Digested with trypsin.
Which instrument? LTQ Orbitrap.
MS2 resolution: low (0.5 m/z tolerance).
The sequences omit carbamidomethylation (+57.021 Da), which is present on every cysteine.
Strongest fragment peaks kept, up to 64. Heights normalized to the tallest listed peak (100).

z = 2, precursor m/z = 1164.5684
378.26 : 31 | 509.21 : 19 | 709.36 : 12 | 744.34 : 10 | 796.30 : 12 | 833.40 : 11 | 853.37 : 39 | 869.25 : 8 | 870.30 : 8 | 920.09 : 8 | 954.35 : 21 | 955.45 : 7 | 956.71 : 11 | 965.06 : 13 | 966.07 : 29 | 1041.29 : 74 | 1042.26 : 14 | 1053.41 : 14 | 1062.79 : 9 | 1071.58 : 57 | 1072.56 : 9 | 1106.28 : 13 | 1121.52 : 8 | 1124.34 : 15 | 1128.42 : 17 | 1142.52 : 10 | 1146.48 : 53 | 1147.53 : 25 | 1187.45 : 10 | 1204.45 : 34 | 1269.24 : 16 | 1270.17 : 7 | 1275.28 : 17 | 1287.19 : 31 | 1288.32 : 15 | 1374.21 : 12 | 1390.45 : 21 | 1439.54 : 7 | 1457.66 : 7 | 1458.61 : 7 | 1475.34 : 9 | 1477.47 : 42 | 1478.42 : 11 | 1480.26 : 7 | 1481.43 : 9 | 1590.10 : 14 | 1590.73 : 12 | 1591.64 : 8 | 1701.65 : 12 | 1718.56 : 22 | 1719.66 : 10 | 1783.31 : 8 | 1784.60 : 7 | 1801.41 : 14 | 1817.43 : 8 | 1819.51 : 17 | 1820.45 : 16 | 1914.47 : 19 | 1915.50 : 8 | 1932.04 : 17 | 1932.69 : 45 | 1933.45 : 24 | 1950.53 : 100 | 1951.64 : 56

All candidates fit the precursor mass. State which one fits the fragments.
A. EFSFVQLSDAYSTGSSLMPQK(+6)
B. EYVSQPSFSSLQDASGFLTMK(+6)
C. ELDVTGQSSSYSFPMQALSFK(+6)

EFSFVQLSDAYSTGSSLMPQK(+6) (A). The b and y ions that match come to 21 for A, 1 for B and 0 for C.

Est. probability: 99%
Fragment ions: 378.26: y3, 509.21: y4, 709.36: y6, 796.30: y7, 833.40: b7-H2O, 853.37: y8, 920.09: b8-H2O, 954.35: y9, 955.45: y9 isotope, 1041.29: y10, 1042.26: y10 isotope, 1053.41: b9, 1106.28: b10-H2O, 1124.34: b10, 1187.45: y11-NH3, 1204.45: y11, 1269.24: b11-H2O, 1270.17: b11-H2O isotope, 1275.28: y12, 1287.19: b11, 1288.32: b11 isotope, 1374.21: b12, 1390.45: y13, 1457.66: b13-H2O, 1458.61: b13-H2O isotope, 1475.34: b13, 1477.47: y14, 1478.42: y14 isotope, 1590.73: y15, 1591.64: y15 isotope, 1701.65: y16-NH3, 1718.56: y16, 1719.66: y16 isotope, 1819.51: b17, 1820.45: b17 isotope, 1932.69: b18-H2O, 1950.53: b18, 1951.64: b18 isotope